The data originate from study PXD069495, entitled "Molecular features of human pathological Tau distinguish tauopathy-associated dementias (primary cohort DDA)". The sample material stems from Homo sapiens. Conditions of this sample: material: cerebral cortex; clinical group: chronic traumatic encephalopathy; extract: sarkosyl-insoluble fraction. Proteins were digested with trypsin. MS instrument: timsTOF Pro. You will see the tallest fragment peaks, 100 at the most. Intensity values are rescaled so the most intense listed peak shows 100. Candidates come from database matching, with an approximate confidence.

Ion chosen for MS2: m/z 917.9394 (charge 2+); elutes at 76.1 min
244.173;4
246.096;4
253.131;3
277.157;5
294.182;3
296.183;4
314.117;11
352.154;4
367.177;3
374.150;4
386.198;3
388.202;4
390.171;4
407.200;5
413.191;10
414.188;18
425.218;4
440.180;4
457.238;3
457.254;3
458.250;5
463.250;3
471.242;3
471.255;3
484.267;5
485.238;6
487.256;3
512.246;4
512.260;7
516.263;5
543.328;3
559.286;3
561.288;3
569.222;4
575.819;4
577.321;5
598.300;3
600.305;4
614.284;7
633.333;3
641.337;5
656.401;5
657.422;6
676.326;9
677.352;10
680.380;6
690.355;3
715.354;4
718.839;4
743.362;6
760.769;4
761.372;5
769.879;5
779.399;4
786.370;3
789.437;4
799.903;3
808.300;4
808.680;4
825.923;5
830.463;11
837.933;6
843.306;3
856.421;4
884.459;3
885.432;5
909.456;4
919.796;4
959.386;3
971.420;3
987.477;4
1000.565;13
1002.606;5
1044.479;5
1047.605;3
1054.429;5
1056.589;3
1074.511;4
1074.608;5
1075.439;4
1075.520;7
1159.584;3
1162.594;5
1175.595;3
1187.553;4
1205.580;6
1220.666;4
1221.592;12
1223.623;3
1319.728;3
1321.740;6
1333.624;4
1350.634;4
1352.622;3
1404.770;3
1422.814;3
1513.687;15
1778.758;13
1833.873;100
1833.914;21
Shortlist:
#1 [Gln->pyro-Glu]-QPLYEFEDC[Propionamide]LGGGKPK, 0.90
Mods: cyclisation to pyroglutamate on the N-terminus and propionamide on C9 | Calculated mass: 1833.8607 Da | Mass error: +1.9 ppm | Cleavages seen: 7 of 15 | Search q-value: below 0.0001 | Protein match: Ubiquitin-like modifier-activating enzyme ATG7 (ATG7, O95352) | Protein positions: 398-413 | Species: Homo sapiens | Neutral mass: 1833.864 Da | Stretches of unproven order: Q1-L3, E7-D8, G11-K16
Annotated peaks: 1513.687 [y13]; 1221.592 [y11]; 830.463 [y8]; 614.284 [b5]; 485.238 [b4]; 656.401 [y7]; 1074.511 [y10]; 1333.624 [y12-NH3]; 1350.634 [y12]; 543.328 [y6]; 294.182 [a3]